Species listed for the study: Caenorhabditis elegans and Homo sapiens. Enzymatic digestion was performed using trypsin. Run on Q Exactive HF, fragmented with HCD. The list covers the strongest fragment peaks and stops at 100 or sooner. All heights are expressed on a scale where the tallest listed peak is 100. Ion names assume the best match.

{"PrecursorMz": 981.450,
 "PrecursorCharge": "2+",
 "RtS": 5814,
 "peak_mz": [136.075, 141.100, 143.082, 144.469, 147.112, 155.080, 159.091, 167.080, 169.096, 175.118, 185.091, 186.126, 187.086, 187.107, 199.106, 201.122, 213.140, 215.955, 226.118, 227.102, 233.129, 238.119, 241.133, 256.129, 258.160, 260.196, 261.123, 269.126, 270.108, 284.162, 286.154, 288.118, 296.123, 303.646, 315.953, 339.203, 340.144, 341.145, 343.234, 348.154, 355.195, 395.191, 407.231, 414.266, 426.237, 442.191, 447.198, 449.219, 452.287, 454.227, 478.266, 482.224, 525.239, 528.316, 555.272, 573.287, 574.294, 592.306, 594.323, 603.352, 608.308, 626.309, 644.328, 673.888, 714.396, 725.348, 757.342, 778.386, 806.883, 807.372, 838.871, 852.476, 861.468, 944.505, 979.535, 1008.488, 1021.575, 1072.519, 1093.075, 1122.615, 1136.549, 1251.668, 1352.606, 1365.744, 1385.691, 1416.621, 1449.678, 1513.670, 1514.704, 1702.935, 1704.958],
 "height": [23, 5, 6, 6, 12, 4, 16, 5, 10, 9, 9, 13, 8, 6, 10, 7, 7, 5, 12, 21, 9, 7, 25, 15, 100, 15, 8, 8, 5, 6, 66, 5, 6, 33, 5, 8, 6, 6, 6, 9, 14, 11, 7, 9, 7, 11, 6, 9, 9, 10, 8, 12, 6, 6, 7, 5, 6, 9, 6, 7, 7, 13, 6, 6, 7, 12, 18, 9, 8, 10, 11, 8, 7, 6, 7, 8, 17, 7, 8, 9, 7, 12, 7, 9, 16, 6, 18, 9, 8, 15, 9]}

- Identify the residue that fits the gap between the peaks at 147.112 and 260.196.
  Difference 113.084, in line with leucine or isoleucine (L/I) (residue mass 113.084).

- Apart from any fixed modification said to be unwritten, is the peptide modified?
  Yes, modified as follows: oxidation on M8 and oxidation on M13.

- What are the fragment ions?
  * 258.160 = a2
* 286.154 = b2
* 136.075 = immonium Y
* 757.342 = y12^2+
* 1449.678 = y12-64
* 159.091 = immonium W
* 260.196 = y2
* 147.112 = y1
* 442.191 = int(PSEQ)
* 838.871 = y13^2+
* 414.266 = y4-64
* 592.306 = y5
* 1513.670 = y12
* 348.154 = int(YPS)
* 778.386 = y6
* 449.219 = b3
* 478.266 = y4
* 1008.488 = y8-64
* 1136.549 = y9-64
* 407.231 = y3
* 1416.621 = y11
* 343.234 = y3-64

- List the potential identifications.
  1. WVYPSEQM(ox)FWNAM(ox)LK, 99%
Probable second peptide in the scan: AAESLTAIPEPASPQLLETPIHASQIQK (3+, m/z 980.86): b2 143.082, b6 573.287, y9 1021.575, y10 1122.615, y11 1251.668, y15 1702.935